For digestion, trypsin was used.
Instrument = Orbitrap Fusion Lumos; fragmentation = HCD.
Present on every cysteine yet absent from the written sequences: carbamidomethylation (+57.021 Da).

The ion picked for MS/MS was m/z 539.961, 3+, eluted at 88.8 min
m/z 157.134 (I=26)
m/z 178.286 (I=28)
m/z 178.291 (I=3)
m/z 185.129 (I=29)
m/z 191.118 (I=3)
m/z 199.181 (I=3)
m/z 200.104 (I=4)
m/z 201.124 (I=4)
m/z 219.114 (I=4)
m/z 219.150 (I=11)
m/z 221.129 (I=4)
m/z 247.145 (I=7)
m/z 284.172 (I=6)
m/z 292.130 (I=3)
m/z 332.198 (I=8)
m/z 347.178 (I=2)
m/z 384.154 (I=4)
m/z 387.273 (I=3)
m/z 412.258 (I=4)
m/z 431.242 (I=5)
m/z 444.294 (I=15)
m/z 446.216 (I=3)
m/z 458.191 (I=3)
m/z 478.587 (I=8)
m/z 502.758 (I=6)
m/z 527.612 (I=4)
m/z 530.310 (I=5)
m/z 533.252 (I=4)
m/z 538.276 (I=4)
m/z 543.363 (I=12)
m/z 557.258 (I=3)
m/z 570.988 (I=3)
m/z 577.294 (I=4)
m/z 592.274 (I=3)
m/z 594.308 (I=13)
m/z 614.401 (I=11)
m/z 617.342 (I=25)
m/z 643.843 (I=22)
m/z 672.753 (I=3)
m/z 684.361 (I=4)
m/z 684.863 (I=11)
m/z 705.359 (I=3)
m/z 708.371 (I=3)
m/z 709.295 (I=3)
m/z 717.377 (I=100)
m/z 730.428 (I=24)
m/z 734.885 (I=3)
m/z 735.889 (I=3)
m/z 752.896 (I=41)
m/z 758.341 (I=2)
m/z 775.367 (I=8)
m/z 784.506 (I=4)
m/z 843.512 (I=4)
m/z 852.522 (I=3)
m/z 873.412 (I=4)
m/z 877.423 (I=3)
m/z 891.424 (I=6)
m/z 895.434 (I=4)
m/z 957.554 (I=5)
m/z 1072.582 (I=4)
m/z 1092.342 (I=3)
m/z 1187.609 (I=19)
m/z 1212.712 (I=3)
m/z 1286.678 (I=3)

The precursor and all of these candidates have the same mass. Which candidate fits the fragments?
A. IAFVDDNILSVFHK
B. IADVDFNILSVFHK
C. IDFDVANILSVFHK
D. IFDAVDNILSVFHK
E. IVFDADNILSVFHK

Option A. b and y ions that find a matching peak: 16 for A, 12 for B, 10 for C, 11 for D and 11 for E.

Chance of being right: 99%
Peak labels: 157.134: a2, 185.129: b2, 191.118: int AF-CO, 201.124: int LS, 219.114: int AF, 219.150: int FV-CO, 247.145: int FV, 284.172: y2, 332.198: b3, 431.242: y3, 458.191: int DDNI, 478.587: y12 3+, 530.310: y4, 594.308: y10 2+, 617.342: y5, 643.843: y11 2+, 708.371: y12-H2O 2+, 717.377: y12 2+, 730.428: y6, 752.896: y13 2+, 758.341: b7-NH3, 775.367: b7, 843.512: y7, 957.554: y8, 1072.582: y9, 1286.678: y11
Probably co-isolated: QQSFTIEGLAVGVIR, 3+, precursor 539.97. Ions: 387.273: y3, 444.294: y4, 543.363: y5, 592.274: b5, 614.401: y6, 705.359: b6, 784.506: y8, 891.424: b8